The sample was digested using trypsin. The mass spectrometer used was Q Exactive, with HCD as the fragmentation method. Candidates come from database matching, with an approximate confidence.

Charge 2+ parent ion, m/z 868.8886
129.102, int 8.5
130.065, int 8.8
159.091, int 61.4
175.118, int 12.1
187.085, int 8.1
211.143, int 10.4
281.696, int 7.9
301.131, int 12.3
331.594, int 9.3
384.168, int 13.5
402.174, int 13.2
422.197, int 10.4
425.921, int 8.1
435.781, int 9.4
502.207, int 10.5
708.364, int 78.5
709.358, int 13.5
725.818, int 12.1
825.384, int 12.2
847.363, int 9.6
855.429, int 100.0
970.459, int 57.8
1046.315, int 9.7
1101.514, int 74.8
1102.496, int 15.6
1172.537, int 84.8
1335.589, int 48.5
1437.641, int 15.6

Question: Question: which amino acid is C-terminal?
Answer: Arginine (R)

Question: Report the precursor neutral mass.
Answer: (m/z − 1.00728) × 2 = 1735.763 Da.

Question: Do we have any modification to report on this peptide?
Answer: None.

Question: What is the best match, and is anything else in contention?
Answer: GGWTYAMDFPATYTR (confident, 99%)

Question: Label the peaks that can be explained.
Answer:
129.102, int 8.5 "none"
130.065, int 8.8 "none"
159.091, int 61.4 "immonium W"
175.118, int 12.1 "y1+"
187.085, int 8.1 "none"
211.143, int 10.4 "none"
281.696, int 7.9 "none"
301.131, int 12.3 "b3+"
331.594, int 9.3 "none"
384.168, int 13.5 "b4-H2O+"
402.174, int 13.2 "b4+"
422.197, int 10.4 "y3-NH3+"
425.921, int 8.1 "none"
435.781, int 9.4 "none"
502.207, int 10.5 "none"
708.364, int 78.5 "y6+"
709.358, int 13.5 "none"
725.818, int 12.1 "none"
825.384, int 12.2 "none"
847.363, int 9.6 "none"
855.429, int 100.0 "y7+"
970.459, int 57.8 "y8+"
1046.315, int 9.7 "none"
1101.514, int 74.8 "y9+"
1102.496, int 15.6 "none"
1172.537, int 84.8 "y10+"
1335.589, int 48.5 "y11+"
1437.641, int 15.6 "none"

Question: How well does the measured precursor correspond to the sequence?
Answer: Expected m/z 868.8905; deviation -2.2 ppm.

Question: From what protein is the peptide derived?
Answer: Tectonin beta-propeller repeat-containing protein 1 (Tecpr1, Q80VP0), residues 136 to 150.

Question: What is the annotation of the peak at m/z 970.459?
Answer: mz=970.459; ion=y8+; description=the last 8 residues (DFPATYTR), charge 1+